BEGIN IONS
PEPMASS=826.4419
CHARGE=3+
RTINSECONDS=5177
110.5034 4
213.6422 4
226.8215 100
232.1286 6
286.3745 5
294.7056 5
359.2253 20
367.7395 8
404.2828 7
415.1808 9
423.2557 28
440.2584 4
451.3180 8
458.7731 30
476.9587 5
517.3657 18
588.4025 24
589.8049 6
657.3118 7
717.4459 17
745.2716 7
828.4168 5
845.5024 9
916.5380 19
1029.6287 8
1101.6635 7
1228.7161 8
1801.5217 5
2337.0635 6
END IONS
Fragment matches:
232.1286	y2 +VN
404.2828	b1 +[TMTpro]-V
517.3657	b2 +L
588.4025	b3 +A
717.4459	b4 +E
845.5024	b5 +Q
916.5380	b6 +A
1029.6287	b7 +L
1228.7161	b9 +AQ
415.1808	int(PTTD)
657.3118	int(PTTDEL)
Possible identities:
- [TMTpro]-VLAEQALAQPTTDELM[Oxidation]TLVN, probability 85%
PTMs: a TMTpro tag on the N-terminus and oxidation on M16 | Mass error: -0.7 ppm | Matched intensity: 34% | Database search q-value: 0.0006 | Neutral mass: 2476.304 Da | Order not shown by the fragments: A8-Q9, P10-L18, V19-N20

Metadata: Proteolytic enzyme: trypsin. The mass spectrometer was Orbitrap Fusion Lumos.